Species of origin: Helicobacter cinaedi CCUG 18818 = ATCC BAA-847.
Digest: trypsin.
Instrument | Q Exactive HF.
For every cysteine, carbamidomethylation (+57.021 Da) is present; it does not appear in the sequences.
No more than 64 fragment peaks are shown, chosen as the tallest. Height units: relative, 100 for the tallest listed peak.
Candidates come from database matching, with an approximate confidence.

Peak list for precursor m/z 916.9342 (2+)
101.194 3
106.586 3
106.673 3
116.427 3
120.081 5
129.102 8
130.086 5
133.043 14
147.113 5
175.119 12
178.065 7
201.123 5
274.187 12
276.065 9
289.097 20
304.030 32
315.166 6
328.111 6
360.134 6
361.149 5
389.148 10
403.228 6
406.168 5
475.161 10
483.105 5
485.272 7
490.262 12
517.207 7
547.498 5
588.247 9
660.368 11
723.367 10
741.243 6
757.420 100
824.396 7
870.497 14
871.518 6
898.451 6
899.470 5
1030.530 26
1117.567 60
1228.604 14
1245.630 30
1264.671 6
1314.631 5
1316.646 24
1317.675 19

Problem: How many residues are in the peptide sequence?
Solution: 16 residues.

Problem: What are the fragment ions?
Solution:
- 133.04: immonium C(cam)
- 175.12: y1
- 201.12: a2
- 274.19: y2
- 276.07: internal-DC
- 289.10: internal-CQ
- 360.13: internal-CQA
- 361.15: a3
- 389.15: b3
- 403.23: y3
- 475.16: internal-DCQA
- 490.26: y4
- 517.21: b4
- 588.25: b5
- 660.37: y6
- 757.42: y7
- 870.50: y8
- 1030.53: y9
- 1117.57: y10
- 1228.60: y11-NH3
- 1245.63: y11
- 1316.65: y12

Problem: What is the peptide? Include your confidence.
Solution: LDCQAQSCLPGLSEVR (0.99)

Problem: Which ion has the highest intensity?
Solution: At m/z 757.420 the ion is y7, which denotes the last 7 residues (PGLSEVR), charge 1+.